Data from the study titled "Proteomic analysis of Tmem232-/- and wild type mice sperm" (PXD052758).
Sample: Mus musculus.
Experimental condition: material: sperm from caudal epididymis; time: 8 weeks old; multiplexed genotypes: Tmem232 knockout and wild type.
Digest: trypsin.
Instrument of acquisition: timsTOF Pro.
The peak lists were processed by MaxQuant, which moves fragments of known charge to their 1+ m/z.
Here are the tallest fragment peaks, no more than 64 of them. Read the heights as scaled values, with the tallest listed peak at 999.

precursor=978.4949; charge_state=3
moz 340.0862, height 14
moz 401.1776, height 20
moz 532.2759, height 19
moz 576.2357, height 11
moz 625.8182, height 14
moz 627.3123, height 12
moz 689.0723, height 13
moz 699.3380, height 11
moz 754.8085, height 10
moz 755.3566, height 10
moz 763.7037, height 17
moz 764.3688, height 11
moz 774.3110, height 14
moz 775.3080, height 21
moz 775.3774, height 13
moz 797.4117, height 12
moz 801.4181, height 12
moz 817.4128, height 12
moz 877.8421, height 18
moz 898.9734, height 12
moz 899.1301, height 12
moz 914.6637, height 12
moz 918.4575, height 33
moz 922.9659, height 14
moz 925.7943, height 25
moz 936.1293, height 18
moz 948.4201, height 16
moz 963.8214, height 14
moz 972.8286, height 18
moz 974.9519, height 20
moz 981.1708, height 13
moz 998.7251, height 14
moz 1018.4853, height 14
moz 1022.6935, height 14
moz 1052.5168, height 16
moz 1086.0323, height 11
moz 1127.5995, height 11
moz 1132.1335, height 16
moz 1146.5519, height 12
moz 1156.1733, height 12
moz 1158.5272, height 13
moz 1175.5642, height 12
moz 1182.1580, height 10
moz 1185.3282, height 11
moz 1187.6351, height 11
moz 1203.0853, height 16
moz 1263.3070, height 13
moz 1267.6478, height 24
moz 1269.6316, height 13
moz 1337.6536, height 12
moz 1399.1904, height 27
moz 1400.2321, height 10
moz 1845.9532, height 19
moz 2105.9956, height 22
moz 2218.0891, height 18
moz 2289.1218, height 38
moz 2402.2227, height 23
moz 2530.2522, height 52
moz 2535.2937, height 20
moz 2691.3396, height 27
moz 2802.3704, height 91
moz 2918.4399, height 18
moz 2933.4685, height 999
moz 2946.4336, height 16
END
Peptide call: HGFSETDIHILKHDLTC(+57.02)VNALQSGQI [90%]
Modifications: carbamidomethylation on C17
Molecular formula: C127H201N37O41S
Monoisotopic mass: 2932.4501 Da
Explained intensity: 64%
Backbone bonds with an ion: 11 of 25
Protein's organism: Mus musculus
Peaks accounted for: 2933.4685 prec | 2802.3704 b25 | 2530.2522 b22 | 2289.1218 b20 | 2402.2227 b21 | 532.2759 y5 | 2218.0891 b19 | 972.8286 prec-NH3(3+) | 1052.5168 b18(2+) | 922.9659 b16(2+) | 774.3110 b7 | 625.8182 b11(2+) | 1337.6536 b24(2+) | 898.9734 y16(2+)